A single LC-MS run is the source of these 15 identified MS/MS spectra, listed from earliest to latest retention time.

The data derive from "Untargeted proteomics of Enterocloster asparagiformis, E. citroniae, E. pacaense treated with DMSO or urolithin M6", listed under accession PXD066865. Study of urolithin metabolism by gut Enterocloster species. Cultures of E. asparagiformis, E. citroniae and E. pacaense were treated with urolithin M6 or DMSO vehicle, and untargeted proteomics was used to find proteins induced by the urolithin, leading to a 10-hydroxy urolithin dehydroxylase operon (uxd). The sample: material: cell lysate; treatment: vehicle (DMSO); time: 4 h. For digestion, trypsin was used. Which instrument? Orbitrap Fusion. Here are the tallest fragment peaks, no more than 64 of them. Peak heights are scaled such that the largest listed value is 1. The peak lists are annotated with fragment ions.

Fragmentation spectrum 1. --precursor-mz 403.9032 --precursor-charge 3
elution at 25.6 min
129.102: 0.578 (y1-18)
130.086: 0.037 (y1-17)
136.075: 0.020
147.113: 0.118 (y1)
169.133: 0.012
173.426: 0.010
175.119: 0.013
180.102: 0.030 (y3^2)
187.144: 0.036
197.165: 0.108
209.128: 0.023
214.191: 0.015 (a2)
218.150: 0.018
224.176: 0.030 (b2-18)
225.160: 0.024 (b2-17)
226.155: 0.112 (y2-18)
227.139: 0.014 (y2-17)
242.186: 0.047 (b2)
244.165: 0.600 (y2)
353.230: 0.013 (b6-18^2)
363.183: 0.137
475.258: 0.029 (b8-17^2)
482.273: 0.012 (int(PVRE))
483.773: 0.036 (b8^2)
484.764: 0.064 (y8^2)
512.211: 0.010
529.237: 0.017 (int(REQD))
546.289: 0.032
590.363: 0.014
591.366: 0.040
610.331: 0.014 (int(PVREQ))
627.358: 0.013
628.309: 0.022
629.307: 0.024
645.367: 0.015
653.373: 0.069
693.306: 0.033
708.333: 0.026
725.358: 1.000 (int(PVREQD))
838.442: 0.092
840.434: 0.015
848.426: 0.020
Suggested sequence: KIPVREQDPK 0.90

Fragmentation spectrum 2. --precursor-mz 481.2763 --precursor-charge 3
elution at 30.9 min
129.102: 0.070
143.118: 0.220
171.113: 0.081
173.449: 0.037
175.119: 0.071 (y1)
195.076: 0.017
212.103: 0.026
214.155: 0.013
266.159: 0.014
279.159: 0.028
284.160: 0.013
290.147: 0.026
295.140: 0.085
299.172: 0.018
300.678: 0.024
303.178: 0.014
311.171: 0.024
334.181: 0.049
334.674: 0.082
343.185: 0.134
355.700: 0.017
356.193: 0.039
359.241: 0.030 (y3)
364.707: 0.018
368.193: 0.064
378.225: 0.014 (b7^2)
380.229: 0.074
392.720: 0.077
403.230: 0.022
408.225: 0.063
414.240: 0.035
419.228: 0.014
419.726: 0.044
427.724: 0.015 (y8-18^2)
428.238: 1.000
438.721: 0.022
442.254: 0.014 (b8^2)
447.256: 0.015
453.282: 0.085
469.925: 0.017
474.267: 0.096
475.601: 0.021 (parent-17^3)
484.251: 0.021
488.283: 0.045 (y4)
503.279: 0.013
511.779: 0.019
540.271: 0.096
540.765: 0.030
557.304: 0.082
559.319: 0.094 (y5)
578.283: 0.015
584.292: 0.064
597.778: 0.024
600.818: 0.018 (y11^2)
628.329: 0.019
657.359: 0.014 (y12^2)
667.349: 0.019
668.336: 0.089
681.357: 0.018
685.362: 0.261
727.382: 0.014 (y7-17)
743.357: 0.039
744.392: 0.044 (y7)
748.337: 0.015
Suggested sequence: KIKEAQGQAEAIR 0.90

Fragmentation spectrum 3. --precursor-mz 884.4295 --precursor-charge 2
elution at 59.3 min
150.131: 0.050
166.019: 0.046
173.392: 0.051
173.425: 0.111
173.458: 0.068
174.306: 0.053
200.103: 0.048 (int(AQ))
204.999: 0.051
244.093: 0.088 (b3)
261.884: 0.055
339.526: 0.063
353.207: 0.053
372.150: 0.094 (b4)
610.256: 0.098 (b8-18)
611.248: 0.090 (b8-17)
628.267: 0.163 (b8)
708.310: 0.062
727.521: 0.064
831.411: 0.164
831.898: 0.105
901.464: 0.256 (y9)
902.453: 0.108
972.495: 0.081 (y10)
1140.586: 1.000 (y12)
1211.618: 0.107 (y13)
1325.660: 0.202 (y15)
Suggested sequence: DGAQAGGAPAAPAADTAEVK 0.90

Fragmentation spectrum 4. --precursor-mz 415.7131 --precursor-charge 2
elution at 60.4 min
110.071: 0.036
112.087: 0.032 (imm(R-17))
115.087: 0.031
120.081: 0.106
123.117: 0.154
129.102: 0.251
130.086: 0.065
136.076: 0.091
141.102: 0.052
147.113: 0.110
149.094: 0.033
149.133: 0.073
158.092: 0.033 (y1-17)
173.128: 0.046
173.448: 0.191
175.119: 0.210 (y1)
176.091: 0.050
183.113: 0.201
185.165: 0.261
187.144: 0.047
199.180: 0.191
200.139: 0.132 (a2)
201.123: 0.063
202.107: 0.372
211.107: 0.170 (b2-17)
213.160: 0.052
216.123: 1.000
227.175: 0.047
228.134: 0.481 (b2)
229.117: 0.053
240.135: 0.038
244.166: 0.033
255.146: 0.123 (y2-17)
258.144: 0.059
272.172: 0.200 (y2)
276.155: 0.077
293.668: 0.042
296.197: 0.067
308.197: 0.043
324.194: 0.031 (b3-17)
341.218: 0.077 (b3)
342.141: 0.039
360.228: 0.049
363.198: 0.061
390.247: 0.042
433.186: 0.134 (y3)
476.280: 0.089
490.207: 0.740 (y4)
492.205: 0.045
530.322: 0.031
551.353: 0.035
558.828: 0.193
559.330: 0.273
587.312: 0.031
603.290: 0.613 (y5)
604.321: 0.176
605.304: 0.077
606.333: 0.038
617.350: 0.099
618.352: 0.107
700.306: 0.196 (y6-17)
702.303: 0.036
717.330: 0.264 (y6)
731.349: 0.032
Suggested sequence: LNIGC[+58.0055]PR 0.90

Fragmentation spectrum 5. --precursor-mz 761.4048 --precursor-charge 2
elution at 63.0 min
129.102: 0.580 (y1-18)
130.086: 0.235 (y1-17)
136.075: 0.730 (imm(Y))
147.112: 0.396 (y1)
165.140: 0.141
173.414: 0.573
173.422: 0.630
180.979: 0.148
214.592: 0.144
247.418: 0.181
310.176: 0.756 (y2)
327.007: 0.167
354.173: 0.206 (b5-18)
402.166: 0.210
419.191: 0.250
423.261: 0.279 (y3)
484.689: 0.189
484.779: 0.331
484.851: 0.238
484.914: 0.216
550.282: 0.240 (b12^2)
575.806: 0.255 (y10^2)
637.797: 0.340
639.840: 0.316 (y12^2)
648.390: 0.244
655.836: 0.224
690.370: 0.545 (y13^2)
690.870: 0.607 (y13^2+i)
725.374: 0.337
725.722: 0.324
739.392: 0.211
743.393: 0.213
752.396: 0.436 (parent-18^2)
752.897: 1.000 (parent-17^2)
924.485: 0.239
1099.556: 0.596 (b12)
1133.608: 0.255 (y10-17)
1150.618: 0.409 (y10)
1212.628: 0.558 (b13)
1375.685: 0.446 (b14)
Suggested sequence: AATGAGTALRNDLYK 0.90

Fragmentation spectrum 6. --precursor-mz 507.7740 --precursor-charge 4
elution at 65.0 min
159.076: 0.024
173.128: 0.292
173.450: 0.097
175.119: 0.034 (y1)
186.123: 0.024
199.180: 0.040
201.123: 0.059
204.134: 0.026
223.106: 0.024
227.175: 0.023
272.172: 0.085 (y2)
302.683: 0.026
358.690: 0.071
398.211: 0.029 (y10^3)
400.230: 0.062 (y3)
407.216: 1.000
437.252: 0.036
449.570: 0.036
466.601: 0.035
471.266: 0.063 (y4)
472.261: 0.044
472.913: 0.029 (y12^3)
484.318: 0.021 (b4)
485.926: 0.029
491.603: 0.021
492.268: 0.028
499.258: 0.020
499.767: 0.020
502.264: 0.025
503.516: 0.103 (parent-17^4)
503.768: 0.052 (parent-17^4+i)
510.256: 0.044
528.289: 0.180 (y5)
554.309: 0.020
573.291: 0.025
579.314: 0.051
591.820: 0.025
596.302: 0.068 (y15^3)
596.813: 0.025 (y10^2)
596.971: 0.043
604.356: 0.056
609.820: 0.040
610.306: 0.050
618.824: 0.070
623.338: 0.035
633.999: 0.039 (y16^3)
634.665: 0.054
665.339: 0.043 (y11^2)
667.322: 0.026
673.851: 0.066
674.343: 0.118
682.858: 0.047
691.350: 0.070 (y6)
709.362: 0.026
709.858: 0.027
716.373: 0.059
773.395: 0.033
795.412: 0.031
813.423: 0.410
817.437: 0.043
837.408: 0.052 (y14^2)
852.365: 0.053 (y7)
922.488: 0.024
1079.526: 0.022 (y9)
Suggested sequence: KLLEQSHLKVC[+58.0055]YGAQPR 0.90

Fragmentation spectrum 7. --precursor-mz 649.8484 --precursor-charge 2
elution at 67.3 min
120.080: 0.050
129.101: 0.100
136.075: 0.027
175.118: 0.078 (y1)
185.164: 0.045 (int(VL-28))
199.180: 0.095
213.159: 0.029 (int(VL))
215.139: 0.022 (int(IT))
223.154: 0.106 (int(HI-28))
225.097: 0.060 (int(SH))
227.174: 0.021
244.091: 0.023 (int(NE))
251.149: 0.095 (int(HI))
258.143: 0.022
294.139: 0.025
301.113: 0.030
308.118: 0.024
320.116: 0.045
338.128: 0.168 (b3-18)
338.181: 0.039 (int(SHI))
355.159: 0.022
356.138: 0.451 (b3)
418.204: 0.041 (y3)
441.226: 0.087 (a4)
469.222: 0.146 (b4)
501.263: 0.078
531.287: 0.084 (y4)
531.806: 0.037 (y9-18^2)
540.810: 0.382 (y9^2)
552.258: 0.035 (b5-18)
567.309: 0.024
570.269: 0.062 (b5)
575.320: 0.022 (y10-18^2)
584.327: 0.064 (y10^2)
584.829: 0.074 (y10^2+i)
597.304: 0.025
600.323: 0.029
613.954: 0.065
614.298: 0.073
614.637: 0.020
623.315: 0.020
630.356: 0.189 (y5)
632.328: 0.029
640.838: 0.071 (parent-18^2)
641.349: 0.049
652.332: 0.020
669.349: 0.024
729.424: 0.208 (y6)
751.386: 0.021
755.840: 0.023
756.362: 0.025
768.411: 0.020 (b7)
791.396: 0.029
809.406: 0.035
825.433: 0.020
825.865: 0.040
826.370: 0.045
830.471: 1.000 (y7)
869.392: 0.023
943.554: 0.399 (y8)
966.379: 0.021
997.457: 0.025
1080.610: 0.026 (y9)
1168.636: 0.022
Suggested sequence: MSHITVVLNER 0.99

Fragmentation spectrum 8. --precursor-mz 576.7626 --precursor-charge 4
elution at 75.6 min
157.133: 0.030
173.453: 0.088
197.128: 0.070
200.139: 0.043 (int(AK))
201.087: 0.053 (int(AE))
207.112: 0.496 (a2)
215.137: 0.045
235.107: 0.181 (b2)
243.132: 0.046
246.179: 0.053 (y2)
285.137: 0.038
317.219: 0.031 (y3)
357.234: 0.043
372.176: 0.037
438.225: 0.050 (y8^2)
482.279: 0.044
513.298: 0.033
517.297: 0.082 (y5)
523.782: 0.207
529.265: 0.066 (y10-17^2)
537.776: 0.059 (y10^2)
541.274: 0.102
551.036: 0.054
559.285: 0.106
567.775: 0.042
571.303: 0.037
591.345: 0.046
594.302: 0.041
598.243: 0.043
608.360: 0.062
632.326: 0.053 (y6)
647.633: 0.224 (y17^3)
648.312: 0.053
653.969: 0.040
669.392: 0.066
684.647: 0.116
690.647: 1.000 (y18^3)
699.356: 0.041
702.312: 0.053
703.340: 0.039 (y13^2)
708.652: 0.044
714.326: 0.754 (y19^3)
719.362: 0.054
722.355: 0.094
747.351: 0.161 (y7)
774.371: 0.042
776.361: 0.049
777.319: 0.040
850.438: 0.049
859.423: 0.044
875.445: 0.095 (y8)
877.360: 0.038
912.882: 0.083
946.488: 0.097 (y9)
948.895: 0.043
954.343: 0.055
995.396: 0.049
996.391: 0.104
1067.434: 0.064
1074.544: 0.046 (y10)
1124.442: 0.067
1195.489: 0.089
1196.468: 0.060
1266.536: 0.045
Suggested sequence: YAEC[+58.0055]ARFC[+58.0055]GIQAKDDAEAVK 0.90

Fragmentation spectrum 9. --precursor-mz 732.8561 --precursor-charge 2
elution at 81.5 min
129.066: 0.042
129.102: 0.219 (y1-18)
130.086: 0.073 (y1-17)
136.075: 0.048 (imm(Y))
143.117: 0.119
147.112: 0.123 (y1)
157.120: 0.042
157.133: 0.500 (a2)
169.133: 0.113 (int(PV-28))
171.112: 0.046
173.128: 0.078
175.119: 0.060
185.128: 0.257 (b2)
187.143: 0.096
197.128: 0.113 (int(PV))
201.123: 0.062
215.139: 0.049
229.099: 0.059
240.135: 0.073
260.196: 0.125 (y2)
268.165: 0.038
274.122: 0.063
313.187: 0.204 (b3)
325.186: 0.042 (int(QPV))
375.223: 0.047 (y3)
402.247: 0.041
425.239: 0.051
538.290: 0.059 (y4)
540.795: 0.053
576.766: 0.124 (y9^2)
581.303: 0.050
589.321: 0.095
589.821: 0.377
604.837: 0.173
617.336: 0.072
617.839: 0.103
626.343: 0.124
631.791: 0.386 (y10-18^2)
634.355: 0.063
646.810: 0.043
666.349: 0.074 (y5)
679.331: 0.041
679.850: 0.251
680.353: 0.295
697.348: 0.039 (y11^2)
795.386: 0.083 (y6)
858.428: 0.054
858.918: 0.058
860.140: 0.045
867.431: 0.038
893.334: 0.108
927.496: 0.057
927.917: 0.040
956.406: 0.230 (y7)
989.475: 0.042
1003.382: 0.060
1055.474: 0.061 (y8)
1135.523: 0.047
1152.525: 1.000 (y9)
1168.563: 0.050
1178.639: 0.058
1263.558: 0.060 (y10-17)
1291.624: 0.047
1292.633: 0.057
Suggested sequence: AIQPVC[+58.0055]EQYDIK 0.90

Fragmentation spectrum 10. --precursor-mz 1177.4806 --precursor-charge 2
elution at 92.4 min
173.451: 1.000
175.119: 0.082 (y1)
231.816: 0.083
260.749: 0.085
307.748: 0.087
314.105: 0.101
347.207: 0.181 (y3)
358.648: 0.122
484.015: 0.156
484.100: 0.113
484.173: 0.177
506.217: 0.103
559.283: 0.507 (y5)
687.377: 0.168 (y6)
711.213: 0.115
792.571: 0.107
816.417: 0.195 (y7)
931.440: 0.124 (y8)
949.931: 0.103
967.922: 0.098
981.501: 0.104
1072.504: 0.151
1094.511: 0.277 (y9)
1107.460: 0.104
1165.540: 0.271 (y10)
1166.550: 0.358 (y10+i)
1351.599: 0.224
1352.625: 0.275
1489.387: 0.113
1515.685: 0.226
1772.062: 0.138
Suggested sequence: AAYDC[+58.0055]EEYWAYDEKPDATR 0.90

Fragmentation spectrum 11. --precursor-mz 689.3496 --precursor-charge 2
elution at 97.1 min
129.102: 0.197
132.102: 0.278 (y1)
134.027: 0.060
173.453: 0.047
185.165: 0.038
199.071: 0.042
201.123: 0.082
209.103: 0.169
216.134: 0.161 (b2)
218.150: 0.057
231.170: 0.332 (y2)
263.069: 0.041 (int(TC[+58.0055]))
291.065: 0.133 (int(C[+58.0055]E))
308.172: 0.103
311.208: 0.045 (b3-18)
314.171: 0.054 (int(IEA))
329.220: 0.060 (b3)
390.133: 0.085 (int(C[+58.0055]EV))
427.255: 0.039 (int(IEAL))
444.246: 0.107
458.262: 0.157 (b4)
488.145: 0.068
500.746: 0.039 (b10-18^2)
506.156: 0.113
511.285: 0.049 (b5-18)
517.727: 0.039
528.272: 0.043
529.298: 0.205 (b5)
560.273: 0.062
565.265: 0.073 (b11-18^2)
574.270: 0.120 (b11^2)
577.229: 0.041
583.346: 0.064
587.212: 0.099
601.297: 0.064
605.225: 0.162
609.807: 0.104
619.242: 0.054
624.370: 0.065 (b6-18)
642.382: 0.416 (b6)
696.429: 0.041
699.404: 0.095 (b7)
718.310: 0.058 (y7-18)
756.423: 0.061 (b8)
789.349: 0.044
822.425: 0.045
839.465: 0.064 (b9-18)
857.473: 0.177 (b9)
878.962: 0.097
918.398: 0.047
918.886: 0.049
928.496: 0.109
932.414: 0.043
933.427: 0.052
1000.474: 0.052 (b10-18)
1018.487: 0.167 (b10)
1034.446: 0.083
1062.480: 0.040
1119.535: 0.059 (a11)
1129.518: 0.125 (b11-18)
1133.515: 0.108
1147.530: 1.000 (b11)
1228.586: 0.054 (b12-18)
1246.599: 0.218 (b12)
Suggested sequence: SKIEALGGTC[+58.0055]EVI 0.90

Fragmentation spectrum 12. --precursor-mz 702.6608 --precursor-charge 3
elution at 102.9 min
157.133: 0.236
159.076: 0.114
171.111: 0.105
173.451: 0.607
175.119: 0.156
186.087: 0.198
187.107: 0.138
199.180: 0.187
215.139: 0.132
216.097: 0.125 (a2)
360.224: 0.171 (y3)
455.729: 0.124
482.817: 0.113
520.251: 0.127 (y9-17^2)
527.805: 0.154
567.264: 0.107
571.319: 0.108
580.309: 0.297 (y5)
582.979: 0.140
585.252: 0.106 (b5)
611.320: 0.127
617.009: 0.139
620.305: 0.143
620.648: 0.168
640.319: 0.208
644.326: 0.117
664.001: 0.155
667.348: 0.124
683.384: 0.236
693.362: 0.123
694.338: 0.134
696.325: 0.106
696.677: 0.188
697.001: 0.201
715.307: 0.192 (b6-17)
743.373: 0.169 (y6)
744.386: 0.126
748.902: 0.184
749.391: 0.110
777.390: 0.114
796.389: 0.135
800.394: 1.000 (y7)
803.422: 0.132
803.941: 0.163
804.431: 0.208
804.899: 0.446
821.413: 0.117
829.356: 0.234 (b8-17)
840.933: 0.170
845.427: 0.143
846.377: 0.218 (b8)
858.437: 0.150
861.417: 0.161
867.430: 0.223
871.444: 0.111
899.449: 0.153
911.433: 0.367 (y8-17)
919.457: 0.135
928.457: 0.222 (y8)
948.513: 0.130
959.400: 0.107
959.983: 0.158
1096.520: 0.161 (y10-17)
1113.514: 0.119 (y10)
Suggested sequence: QDLNNFGGFGQQGYGYNVK 0.90

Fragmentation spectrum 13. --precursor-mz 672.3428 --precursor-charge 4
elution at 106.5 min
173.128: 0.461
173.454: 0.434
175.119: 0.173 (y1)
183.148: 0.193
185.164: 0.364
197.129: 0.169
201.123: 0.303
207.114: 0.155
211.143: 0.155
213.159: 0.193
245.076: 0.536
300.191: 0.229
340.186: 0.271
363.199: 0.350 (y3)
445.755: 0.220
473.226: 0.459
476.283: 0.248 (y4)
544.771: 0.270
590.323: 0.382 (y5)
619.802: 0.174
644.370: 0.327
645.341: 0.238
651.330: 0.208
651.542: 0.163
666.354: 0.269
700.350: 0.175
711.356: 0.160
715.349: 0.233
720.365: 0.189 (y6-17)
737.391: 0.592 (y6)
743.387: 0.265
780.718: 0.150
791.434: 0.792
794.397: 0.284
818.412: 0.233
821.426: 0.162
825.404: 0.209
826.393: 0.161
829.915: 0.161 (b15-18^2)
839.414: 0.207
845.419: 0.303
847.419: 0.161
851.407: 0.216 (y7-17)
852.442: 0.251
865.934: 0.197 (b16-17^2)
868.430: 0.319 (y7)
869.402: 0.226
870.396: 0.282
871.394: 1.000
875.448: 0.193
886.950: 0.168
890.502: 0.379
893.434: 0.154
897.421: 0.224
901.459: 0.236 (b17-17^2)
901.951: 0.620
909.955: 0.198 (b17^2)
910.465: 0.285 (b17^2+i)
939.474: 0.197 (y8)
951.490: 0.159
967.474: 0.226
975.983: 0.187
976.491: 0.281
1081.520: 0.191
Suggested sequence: AKVENYKELGLNSETAAMFNITSR 0.90

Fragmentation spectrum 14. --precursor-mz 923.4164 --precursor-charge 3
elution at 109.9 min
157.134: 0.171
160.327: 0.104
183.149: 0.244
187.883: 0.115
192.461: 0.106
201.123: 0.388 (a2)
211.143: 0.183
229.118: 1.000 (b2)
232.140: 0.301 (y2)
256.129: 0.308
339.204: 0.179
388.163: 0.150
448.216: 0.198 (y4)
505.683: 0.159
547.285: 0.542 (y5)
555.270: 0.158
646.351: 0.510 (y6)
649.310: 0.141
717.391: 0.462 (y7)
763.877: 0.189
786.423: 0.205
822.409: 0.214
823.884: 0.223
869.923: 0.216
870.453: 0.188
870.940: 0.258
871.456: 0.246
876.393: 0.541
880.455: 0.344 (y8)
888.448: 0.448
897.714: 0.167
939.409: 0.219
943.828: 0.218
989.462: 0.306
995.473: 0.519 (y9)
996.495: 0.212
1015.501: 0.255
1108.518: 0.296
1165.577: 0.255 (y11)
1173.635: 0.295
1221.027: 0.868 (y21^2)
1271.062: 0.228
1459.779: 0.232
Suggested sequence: VEVPESWKNC[+58.0055]EDEGLDYAVVTDGR 0.90

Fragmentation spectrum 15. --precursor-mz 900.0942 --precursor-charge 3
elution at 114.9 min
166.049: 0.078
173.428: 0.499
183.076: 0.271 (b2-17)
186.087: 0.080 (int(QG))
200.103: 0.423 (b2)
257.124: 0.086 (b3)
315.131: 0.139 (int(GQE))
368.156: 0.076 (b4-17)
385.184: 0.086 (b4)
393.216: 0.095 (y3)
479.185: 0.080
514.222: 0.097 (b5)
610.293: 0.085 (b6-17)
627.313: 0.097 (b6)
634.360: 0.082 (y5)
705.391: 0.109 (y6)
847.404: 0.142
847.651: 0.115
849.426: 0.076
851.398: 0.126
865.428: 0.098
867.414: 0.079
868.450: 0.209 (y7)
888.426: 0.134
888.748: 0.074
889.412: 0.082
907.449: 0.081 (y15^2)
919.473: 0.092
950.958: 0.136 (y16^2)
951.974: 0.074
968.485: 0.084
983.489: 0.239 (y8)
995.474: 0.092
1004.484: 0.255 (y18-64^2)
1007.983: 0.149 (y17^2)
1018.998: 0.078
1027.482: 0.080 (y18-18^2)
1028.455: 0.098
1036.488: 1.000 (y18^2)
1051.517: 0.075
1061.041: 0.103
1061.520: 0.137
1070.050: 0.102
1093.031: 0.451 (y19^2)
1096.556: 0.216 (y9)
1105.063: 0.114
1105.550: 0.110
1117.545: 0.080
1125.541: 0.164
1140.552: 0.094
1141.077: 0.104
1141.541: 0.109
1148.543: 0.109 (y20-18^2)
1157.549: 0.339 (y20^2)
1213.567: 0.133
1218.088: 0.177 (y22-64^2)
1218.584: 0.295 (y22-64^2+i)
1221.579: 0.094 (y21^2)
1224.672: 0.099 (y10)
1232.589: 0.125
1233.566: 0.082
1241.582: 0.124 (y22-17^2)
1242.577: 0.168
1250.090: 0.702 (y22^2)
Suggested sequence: AQGQEIGNSLC[+58.0055]EADKLDYALQM[+15.9949]VK 0.90